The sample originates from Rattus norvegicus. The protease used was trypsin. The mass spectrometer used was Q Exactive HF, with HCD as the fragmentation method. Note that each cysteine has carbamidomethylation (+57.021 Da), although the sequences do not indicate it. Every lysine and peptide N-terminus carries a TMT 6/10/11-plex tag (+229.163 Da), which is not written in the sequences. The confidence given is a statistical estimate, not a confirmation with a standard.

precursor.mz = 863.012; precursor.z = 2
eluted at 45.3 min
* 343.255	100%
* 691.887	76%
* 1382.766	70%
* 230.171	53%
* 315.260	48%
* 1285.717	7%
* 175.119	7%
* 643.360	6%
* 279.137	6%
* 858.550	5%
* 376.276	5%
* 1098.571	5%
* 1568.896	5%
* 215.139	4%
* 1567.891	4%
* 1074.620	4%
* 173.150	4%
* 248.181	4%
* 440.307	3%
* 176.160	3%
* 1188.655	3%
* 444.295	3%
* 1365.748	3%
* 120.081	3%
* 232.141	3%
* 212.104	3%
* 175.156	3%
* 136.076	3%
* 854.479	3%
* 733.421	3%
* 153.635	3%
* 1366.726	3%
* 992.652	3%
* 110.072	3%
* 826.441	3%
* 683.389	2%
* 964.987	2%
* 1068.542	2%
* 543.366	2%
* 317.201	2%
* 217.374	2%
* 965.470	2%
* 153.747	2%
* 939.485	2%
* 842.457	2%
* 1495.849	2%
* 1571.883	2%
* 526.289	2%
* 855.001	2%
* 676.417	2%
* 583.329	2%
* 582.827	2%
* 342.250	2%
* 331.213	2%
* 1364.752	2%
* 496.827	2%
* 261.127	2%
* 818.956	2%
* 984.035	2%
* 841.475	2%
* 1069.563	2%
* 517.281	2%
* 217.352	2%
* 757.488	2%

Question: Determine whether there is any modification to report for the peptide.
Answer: The answer is no.

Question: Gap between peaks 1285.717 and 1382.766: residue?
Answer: The residue mass of proline (P) is 97.053, which matches the gap of 97.049.

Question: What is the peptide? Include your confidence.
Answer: IPPNSETTLVLVGR (confidence 99%)

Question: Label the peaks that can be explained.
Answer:
m/z 175.119: y1
m/z 212.104: internal PN
m/z 215.139: internal TL
m/z 230.171: intact tag
m/z 232.141: y2
m/z 315.260: a1
m/z 331.213: y3
m/z 343.255: b1
m/z 440.307: b2
m/z 444.295: y4
m/z 543.366: y5
m/z 643.360: y12++
m/z 691.887: y13++
m/z 757.488: y7
m/z 858.550: y8
m/z 1069.563: b8
m/z 1074.620: y10
m/z 1188.655: y11
m/z 1285.717: y12
m/z 1364.752: y13-H2O
m/z 1365.748: y13-NH3
m/z 1382.766: y13

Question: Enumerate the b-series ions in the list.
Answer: b1, b2 and b8.

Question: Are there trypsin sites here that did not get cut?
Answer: None present.

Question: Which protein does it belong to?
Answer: Band 3 anion transport protein (Slc4a1, P23562), residues 233 to 246.